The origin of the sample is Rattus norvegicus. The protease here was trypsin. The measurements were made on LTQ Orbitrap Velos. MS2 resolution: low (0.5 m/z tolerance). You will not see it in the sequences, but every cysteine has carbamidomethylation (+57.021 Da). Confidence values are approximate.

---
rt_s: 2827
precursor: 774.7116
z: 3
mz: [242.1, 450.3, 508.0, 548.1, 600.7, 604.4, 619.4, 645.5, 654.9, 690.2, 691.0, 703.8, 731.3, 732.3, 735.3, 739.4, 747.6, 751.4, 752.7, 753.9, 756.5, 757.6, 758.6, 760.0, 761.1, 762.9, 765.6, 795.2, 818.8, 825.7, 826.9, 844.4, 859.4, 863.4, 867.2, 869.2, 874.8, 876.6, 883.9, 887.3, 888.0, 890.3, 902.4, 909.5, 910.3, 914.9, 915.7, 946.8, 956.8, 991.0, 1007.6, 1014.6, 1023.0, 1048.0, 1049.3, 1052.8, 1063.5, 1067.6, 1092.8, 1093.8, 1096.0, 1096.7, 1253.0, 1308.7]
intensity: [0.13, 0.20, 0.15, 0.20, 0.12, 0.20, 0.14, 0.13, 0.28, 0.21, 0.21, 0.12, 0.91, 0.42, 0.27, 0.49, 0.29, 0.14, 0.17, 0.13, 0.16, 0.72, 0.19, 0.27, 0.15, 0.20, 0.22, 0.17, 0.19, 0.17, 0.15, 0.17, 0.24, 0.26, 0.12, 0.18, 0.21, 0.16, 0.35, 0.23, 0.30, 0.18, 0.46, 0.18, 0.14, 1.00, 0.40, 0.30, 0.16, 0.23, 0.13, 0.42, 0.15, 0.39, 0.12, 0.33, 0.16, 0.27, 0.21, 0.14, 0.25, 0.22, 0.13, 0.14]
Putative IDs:
* SLAQEMAFEEATPVDSLGGEKI (0.90)
Theoretical neutral mass: 2321.1097 Da | Explained intensity: 21% | Bond coverage: 6 of 21 | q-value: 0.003 | Order not fixed by the main ion series: S1-A7, F8-E9, E10-A11, P13-V14, D15-K21
Identified fragments: 731.3 b7; 732.3 b7 13C; 1014.6 y10; 654.9 b12++; 1096.0 b21++; 604.4 b11++; 752.7 b14++; 508.0 y10++; 1023.0 b20-H2O++; 1308.7 b12; 242.1 y2-H2O; 1007.6 b9